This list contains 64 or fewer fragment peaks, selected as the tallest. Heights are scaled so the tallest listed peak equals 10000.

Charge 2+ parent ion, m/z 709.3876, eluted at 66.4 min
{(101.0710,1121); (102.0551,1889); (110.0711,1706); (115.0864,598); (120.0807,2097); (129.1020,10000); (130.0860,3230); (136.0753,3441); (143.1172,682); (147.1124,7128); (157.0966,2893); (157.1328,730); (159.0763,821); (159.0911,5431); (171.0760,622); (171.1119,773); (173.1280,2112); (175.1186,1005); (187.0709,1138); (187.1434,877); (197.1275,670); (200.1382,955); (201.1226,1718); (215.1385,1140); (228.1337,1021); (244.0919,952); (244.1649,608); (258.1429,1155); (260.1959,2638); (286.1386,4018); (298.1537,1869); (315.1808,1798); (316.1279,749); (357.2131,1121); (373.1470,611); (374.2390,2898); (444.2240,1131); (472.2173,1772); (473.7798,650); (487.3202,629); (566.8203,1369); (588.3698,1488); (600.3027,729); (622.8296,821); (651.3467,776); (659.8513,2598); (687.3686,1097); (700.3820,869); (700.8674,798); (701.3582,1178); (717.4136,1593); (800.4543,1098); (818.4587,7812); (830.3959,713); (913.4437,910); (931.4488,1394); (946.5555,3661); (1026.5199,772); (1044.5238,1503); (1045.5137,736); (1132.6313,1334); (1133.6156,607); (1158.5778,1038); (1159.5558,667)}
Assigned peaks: y1 +K 147.1124, y2 +L 260.1959, y3 +N 374.2390, y4 +I 487.3202, y5 +T 588.3698, y6 +E 717.4136, y7 +T 818.4587, y8 +K 946.5555, y8++ 473.7798, y9 +W 1132.6313, y9++ 566.8203, y11++ +GE 659.8513, b2 +VG 157.0966, b3 +E 286.1386, b4 +W 472.2173, b6 +KT 701.3582, b7 +E 830.3959, b8 +T 931.4488, b9 +I 1044.5238, b10 +N 1158.5778, y1-NH3 130.0860, y3-NH3 357.2131, y7-H2O 800.4543, y10-NH3++ 622.8296, b8-H2O 913.4437, b9-H2O 1026.5199, a2 129.1020, a3 258.1429, a4 444.2240, precursor-H2O++ 700.3820, precursor-NH3++ 700.8674, int GE-CO 159.0763, int GE 187.0709, int TI-CO 187.1434, int TI-H2O 197.1275, int IN-CO 200.1382, int TI 215.1385, int IN 228.1337, int WK 315.1808, int EW 316.1279, int GEW 373.1470, immonium E 102.0551, immonium W 159.0911
Proposed sequence: VGEWKTETINLK
Conf.: near certain
Elemental formula: C64H104N16O20
Explained intensity: 78%
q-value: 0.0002
Neutral mass: 1416.761 Da
Residues the ladder does not order: none

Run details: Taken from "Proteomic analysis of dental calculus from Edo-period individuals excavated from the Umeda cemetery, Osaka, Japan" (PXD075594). Sample conditions: organism: Homo sapiens; material: dental calculus (archaeological). Enzymatic digestion was performed using trypsin. Acquisition: HCD on Q Exactive Plus.